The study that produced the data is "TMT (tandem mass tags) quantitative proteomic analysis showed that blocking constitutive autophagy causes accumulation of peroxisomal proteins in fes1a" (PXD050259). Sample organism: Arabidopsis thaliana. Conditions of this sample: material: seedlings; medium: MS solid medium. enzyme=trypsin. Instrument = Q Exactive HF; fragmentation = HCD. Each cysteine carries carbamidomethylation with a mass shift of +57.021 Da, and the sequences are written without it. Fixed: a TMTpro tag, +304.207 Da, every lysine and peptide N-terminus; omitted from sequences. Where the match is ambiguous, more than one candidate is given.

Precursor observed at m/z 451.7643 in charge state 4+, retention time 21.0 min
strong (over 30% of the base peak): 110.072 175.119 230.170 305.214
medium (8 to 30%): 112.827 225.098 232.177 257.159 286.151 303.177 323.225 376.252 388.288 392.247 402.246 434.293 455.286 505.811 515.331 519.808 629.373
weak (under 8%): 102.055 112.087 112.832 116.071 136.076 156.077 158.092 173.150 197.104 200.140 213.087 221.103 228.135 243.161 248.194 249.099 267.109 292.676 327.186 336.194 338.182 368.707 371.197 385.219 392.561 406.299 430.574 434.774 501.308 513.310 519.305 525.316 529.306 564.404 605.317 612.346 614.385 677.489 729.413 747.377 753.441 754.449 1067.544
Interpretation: KGDEHNIVQR (99%)
Molecular formula: C65[13C]14H132N20[15N]4O23
Monoisotopic mass: 1803.0248 Da
Precursor mass error: +1.8 ppm
Bonds covered: 7 of 9
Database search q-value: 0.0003
Observed mass: 1803.028 Da
Assigned peaks:
ion	m/z
E immonium	102.06
H immonium	110.07
R-NH3 immonium	112.09
y1-NH3	158.09
y1	175.12
int. NI-CO	200.14
int. NI	228.14
int. EH-H2O	249.10
int. EH	267.11
y2-NH3	286.15
y2	303.18
cleaved tag	305.21
y3-NH3	385.22
b5³⁺	392.56
y3	402.25
b6³⁺	430.57
b3²⁺	455.29
y4	515.33
b4²⁺	519.81
y5-NH3	612.35
y5	629.37